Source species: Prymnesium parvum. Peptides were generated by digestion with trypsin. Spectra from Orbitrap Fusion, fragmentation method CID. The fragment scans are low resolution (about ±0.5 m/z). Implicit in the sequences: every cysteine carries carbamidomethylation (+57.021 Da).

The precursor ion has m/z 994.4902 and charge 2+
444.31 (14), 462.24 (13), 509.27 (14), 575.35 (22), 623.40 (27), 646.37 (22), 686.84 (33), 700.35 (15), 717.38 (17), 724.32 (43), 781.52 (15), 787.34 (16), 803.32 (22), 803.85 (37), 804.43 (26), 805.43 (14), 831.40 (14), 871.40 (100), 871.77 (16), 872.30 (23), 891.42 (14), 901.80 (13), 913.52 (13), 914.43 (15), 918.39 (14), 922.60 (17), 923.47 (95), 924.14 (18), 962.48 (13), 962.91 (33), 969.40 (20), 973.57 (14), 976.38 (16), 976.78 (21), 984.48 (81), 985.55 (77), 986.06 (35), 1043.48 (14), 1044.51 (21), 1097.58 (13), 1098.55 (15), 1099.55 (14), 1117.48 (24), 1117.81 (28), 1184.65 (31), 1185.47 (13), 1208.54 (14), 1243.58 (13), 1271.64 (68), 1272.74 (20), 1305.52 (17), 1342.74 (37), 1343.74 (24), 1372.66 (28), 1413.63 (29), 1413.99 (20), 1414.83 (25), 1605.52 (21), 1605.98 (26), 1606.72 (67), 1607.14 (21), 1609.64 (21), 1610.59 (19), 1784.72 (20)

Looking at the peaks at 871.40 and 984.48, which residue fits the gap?
Here the gap is 113.08, a match for leucine or isoleucine (L/I) with its residue mass of 113.08.

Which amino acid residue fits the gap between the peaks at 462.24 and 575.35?
The spacing comes out at 113.11. That corresponds to leucine or isoleucine (L/I), residue mass 113.08.

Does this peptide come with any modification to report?
Yes. The peptide carries the following: oxidation on M1 and oxidation on M16.

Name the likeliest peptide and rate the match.
M(+15.99)LSNLAASSIIFTNSM(+15.99)AGK (confidence 0.99)

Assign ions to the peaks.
{"871.40": "y8", "984.48": "y9", "1271.64": "y12", "724.32": "y7", "1342.74": "y13", "1184.65": "y11", "1413.63": "y14", "623.40": "y6", "804.43": "b8", "1117.48": "b11", "1343.74": "y13+i", "646.37": "b6", "575.35": "b5", "1272.74": "y12+i", "717.38": "b7", "787.34": "b8-17", "700.35": "b7-17", "805.43": "b8+i", "444.31": "b4-18", "891.42": "b9", "509.27": "y5", "1097.58": "y10", "462.24": "b4", "1185.47": "y11+i"}

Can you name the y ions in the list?
y5, y6, y7, y8, y9, y10, y11, y12, y13 and y14.